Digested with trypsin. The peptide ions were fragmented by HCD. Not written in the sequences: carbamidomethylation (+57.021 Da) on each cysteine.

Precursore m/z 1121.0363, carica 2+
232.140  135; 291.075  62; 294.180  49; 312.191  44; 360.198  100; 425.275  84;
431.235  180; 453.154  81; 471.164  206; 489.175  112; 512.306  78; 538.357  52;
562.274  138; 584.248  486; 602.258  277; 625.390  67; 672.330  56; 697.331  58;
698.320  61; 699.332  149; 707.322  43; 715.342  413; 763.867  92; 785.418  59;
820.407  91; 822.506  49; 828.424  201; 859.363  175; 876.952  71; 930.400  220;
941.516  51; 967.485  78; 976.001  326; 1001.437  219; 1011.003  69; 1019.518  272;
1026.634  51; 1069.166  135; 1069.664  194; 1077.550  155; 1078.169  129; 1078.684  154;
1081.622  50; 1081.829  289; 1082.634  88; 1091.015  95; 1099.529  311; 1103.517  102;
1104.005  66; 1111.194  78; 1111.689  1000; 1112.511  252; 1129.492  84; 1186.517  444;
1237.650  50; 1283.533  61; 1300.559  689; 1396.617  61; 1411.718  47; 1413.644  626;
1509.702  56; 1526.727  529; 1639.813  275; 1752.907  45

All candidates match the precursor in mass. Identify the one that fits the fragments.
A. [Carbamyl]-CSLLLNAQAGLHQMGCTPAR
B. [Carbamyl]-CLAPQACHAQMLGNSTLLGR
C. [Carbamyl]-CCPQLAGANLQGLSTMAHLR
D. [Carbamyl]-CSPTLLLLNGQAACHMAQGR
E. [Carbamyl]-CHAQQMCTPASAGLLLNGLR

D ([Carbamyl]-CSPTLLLLNGQAACHMAQGR). Counting the matched b and y ions gives 3 for A, 2 for B, 1 for C, 27 for D and 1 for E.

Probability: 0.99
What each peak is: y12 (1300.559), y13 (1413.644), y14 (1526.727), b5-H2O (584.248), y11 (1186.517), b6 (715.342), y18(2+) (976.001), b5 (602.258), y15 (1639.813), y19(2+) (1019.518), precursor-NH3(2+) (1112.511), y8 (930.400), y9 (1001.437), b4-H2O (471.164), b7 (828.424), y4 (431.235), y7 (859.363), y6 (699.332), y5 (562.274), y2 (232.140), b4 (489.175), y3 (360.198), y14(2+) (763.867), y15(2+) (820.407), int(PTLL) (425.275), y10 (1129.492), y18-NH3(2+) (967.485), y16(2+) (876.952), y19-NH3(2+) (1011.003), b2 (291.075), y12-NH3 (1283.533), y13-NH3 (1396.617), b6-H2O (697.331), y14-NH3 (1509.702), int(PTLLL) (538.357), b8 (941.516), int(PTL-H2O) (294.180), y16 (1752.907), int(PTL) (312.191), y13(2+) (707.322)